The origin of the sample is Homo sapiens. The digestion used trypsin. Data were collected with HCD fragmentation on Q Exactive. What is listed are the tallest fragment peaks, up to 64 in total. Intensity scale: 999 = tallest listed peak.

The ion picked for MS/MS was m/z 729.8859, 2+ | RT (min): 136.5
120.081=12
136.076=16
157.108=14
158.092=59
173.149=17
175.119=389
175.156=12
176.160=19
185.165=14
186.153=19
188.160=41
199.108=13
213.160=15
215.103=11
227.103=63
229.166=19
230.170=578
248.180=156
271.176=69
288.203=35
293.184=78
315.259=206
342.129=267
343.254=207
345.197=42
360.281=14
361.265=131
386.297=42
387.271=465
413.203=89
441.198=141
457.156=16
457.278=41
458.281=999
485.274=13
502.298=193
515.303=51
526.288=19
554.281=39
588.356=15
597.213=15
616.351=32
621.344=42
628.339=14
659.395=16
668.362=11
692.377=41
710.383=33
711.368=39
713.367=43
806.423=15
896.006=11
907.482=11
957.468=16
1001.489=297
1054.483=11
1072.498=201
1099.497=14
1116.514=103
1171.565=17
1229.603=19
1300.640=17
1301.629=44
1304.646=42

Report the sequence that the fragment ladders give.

The precursor ion at m/z 729.8859 carries charge 2+, so its neutral mass is 1457.757 Da.

y series from the C-terminal end, starting value H2O + H+ (19.018):
y1 175.119: +156.101 = R
y2 288.203: +113.084 = L/I
y3 387.271: +99.068 = V
y4 502.298: +115.027 = D
y? 1001.489: +499.191 = a gap, left open
y? 1116.514: +115.025 = a gap consistent with D
Final y -> MH+: 342.25 = L/I with the terminal +229.16

Stepping through the b ions from the N-terminus, beginning from a proton (1.007):
b1 343.254: +342.247 = L/I with the terminal +229.16
b2 458.281: +115.027 = a gap consistent with D
b3 515.303: +57.022 = G
b4 616.351: +101.048 = T
b? 957.468: +341.117 = a gap, left open
b? 1072.498: +115.030 = D
b? 1171.565: +99.067 = V
Last b ion to MH+ minus water: 269.19 = a gap consistent with L/I + R

Sequence with mass gaps: [TMT6plex]-L{115.027}GT{341.117}DVLR. L = Leu or Ile.

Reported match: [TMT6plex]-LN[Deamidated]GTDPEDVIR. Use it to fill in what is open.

- N[Deamidated]: calculated 115.027, observed 115.027
- DPE: calculated 341.122, observed 341.117
The peptide's calculated mass is 1457.756 Da.

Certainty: 99%
Assigned peaks: {"175.119": "y1", "288.203": "y2", "387.271": "y3", "502.298": "y4", "1001.489": "y9", "1116.514": "y10", "343.254": "b1", "458.281": "b2", "515.303": "b3", "616.351": "b4", "957.468": "b7", "1072.498": "b8", "1171.565": "b9", "157.108": "y1-H2O", "158.092": "y1-NH3", "271.176": "y2-NH3", "485.274": "y4-NH3", "710.383": "y6-H2O", "711.368": "y6-NH3", "1099.497": "y10-NH3", "713.367": "b5-H2O", "1054.483": "b8-H2O", "315.259": "a1", "588.356": "a4", "185.165": "int VI-CO", "199.108": "int PE-CO", "213.160": "int VI", "215.103": "int DV", "227.103": "int PE", "342.129": "int DPE", "441.198": "int PEDV", "457.156": "int DPED", "554.281": "int PEDVI", "230.170": "cleaved tag"}